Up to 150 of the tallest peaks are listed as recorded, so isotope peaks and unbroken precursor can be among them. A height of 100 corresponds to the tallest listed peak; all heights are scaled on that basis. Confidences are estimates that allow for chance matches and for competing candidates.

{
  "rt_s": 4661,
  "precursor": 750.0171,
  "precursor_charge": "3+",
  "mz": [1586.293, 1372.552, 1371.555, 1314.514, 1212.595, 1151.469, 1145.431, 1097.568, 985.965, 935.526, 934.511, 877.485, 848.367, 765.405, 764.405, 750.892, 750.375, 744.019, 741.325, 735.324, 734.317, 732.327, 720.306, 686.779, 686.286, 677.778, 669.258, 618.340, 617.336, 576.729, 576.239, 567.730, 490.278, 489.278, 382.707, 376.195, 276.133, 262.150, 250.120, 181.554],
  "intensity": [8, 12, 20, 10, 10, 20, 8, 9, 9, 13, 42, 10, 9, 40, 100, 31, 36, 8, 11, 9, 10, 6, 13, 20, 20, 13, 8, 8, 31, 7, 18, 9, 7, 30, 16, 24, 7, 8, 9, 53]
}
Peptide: NYNRGDQSTDYGIFQINSR
Reliability: 0.99
Mods: none
Calculated monoisotopic mass: 2247.0305 Da
Mass error: -0.4 ppm
Cleavages seen: 12 of 18
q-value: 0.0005
Source protein: Lysozyme C-2 (Lyz2, P08905)
Taxon: Mus musculus
Neutral mass: 2247.029 Da
Cleavage: one end was not made by the enzyme
Stretches of unproven order: N1-Y2, N3-D6, S8-T9, S18-R19
Annotation: y6+ = 764.405, y8+ = 934.511, y6+ M+1 = 765.405, y5+ = 617.336, y4+ = 489.278, y3+ = 376.195, b10+ = 1151.469, b12+ = 1371.555, b12++ = 686.286, b10++ = 576.239, y6++ = 382.707, b12-NH3++ = 677.778, b6+ = 720.306, b12+ M+1 = 1372.552, y10+ = 1212.595, b13-NH3++ = 734.317, y7+ = 877.485, y17++ = 985.965, b7+ = 848.367, a2+ = 250.120, y9+ = 1097.568, b10-NH3++ = 567.730, precursor-H2O+++ = 744.019, y5+ M+1 = 618.340, y2+ = 262.150, y4+ M+1 = 490.278, int FQ = 276.133

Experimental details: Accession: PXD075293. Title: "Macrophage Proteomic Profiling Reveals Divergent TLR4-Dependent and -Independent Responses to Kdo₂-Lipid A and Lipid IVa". Sample species: Mus musculus. Conditions of this sample: strain: immortalized bone-marrow-derived macrophages (iBMDM); material: cells; genotype: AOAH knockout; treatment: Pam3CSK4 priming then transfected Kdo2-lipid A (double stimulation); time: 6 h priming then 24 h transfection. Digestion was done with trypsin. Spectra were acquired by HCD fragmentation; the instrument was LTQ Orbitrap Elite.